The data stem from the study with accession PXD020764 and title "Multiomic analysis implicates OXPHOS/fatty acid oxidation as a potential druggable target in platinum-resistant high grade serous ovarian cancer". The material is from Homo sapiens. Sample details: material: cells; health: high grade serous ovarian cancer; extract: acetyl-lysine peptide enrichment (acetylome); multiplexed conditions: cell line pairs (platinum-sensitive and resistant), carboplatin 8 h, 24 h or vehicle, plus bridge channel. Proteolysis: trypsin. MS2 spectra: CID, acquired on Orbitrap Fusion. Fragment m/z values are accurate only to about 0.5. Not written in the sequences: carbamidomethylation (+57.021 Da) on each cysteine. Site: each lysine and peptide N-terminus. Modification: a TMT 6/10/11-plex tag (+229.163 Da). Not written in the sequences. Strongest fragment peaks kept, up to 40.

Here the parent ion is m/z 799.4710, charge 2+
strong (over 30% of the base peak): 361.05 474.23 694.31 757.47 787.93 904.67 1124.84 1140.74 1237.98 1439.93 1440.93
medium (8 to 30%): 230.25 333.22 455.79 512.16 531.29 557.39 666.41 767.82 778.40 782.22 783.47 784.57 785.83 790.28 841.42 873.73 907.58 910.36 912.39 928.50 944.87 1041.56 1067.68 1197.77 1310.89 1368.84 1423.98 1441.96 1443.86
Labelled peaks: {"y5": 557.39, "y7 +SL": 757.47, "y8 +F": 904.67, "y9 +Y": 1067.68, "y10 +G": 1124.84, "y11 +L": 1237.98, "b1 +M": 361.05, "b2 +L": 474.23, "b3 +G": 531.29, "b4 +Y": 694.31, "b5 +F": 841.42, "b6 +S": 928.50, "b7 +L": 1041.56, "b8 +V": 1140.74, "b9 +G": 1197.77, "b10 +L": 1310.89, "b11 +L": 1423.98, "b6-H2O": 910.36, "a1": 333.22, "a4": 666.41, "precursor-H2O 2+": 790.28}
First choice: MLGYFSLVGLLR (confidence 99%)
Calculated mass: 1596.9265 Da
Precursor error: +0.6 ppm
Matched intensity: 66%
Protein match: Eukaryotic translation initiation factor 3 subunit L (EIF3L, Q9Y262)
Species: Homo sapiens